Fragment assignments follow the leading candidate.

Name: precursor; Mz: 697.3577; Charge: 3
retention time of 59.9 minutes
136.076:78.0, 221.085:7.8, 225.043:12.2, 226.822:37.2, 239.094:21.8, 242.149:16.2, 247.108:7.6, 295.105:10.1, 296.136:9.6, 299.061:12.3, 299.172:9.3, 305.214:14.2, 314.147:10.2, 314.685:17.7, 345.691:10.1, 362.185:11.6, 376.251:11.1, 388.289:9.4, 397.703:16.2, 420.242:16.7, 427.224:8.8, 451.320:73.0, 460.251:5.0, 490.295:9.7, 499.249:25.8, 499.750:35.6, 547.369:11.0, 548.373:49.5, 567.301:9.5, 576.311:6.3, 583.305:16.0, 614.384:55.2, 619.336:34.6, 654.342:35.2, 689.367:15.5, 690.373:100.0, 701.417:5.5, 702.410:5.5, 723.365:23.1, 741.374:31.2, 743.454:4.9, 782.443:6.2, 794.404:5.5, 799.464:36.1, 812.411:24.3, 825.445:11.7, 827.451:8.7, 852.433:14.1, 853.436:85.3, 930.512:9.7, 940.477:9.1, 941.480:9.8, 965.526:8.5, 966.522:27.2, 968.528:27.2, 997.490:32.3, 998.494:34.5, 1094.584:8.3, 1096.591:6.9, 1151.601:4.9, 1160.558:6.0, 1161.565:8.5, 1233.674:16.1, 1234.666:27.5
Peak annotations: y1 +K(+304.21) at 451.320, y2 +Y at 614.384, y4 +GQ at 799.464, y5 +M at 930.512, b1 +(+304.21)-D at 420.242, b2 +Y at 583.305, b3 +A at 654.342, b4 +S at 741.374, b5 +A at 812.411, b6 +Q at 940.477, b7 +G at 997.490, b8 +Y at 1160.558, y4-NH3 at 782.443, b4-H2O at 723.365, b5-H2O at 794.404, imm. Y at 136.076, tag ion at 305.214, b6 13C at 941.480, b7 13C at 998.494, b8 13C at 1161.565
Sequence: (+304.21)-DYASAQGYMGQYK(+304.21)
ID confidence: very strong, 99%
Modifications: a TMTpro tag on the N-terminus and a TMTpro tag on K13
Monoisotopic mass: 2089.0436 Da
Matched intensity: 39%
Measured neutral mass: 2089.051 Da
Order not fixed by the main ion series: G10-Q11

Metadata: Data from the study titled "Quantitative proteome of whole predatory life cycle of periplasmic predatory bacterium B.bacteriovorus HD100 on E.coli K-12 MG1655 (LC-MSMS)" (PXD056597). Biological source: Bdellovibrio bacteriovorus HD100. Peptides were generated by digestion with trypsin. The instrument used was Orbitrap Fusion Lumos.